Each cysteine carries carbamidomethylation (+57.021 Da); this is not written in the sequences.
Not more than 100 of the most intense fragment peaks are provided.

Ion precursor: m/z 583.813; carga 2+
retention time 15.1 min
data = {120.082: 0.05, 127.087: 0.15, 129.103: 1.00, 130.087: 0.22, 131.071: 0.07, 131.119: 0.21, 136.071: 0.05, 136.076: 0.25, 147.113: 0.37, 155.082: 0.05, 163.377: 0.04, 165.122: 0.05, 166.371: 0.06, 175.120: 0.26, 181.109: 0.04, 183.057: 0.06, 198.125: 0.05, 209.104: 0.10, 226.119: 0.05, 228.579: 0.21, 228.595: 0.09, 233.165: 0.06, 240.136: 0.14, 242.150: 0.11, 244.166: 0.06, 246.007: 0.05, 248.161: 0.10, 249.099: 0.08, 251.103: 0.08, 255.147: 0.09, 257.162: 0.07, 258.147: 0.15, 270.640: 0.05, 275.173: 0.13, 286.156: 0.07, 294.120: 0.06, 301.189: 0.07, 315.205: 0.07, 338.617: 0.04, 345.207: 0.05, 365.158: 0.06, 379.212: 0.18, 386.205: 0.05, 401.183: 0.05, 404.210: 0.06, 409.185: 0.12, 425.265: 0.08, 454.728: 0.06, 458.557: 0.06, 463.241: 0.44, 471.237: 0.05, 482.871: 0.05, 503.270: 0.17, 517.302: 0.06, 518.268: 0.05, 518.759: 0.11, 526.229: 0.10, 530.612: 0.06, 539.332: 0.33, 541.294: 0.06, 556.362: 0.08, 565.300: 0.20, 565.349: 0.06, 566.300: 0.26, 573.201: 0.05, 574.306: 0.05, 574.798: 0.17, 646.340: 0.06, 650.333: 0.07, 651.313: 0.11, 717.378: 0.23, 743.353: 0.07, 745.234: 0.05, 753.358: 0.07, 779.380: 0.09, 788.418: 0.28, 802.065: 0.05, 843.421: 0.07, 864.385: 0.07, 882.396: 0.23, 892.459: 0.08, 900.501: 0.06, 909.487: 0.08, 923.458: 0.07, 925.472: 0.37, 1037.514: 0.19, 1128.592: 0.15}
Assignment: LQHAAELEQK, almost certain, 99%
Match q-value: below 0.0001
Protein: Inositol 1,4,5-trisphosphate-gated calcium channel ITPR2 (ITPR2, Q14571)
Protein positions: 92-101
Neutral mass: 1165.611 Da
Stretches of unproven order: L1-Q2
Ions assigned:
y1-H2O 129.10
y8++ 463.24
y1 147.11
y8 925.47
y7 788.42
y6 717.38
y1-NH3 130.09
b3 379.21
b5-H2O 503.27
parent-H2O++ 574.80
y2-NH3 258.15
y2 275.17
internal HAAE 409.19
y9-NH3++ 518.76
b2 242.15
b8 892.46
b6 650.33
y2-H2O 257.16
y5 646.34
y4 517.30
y3 404.21
y8-NH3++ 454.73
y9-H2O++ 518.27
y3-H2O 386.21

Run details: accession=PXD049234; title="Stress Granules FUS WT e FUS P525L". organism=Homo sapiens. Recorded for this sample: material: stress granule immunoprecipitate; genotype: FUS P525L; treatment: anti-GFP pull-down (GFP-G3BP1); stress: sodium arsenite 0.5 mM. Digest: trypsin. Instrument: Orbitrap Exploris 480 (fragmentation by HCD).